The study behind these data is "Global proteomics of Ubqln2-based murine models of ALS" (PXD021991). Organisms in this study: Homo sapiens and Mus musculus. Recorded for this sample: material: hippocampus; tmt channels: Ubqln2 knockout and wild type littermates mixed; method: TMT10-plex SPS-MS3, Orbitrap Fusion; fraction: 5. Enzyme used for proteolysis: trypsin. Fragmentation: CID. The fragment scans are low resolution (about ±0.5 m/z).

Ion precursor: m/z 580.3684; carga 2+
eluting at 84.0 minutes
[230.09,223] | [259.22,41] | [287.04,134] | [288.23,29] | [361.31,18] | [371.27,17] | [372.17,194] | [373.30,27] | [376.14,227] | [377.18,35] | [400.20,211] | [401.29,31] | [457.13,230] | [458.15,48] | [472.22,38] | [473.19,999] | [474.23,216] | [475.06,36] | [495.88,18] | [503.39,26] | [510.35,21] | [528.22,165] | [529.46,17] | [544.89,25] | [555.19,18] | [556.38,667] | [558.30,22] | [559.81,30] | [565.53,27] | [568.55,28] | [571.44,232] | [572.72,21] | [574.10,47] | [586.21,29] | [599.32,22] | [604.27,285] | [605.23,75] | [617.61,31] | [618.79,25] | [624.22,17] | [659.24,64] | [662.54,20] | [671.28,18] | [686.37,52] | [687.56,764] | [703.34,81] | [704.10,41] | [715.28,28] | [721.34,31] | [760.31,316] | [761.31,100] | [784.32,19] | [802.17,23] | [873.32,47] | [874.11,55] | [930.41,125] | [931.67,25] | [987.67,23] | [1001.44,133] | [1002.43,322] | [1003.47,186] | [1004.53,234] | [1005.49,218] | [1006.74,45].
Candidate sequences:
* (tmt)-GLGVMPK(tmt)	0.90
* (tmt)-GIGVMPK(tmt)	0.10
PTMs: a TMT 6/10/11-plex tag on the N-terminus and a TMT 6/10/11-plex tag on K7
Chemical formula: C47[13C]8H96N10[15N]2O12S
Precursor mass error: +1.9 ppm
Intensity explained: 58%
Bonds covered: 6 of 6
Precursor neutral mass: 1158.722 Da
Stretches of unproven order: none
Annotation, taking the likeliest candidate:
ion	m/z
y1	376.14
y2	473.19
y3	604.27
y4	703.34
y5	760.31
b1	287.04
b2	400.20
b3	457.13
b4	556.38
b6	784.32
y3-18	586.21
y4-17	686.37
a1	259.22
a2	372.17
a4	528.22
precursor-18^2	571.44
y1 13C	377.18
b2 13C	401.29
b3 13C	458.15
y2 13C	474.23
y3 13C	605.23
y5 13C	761.31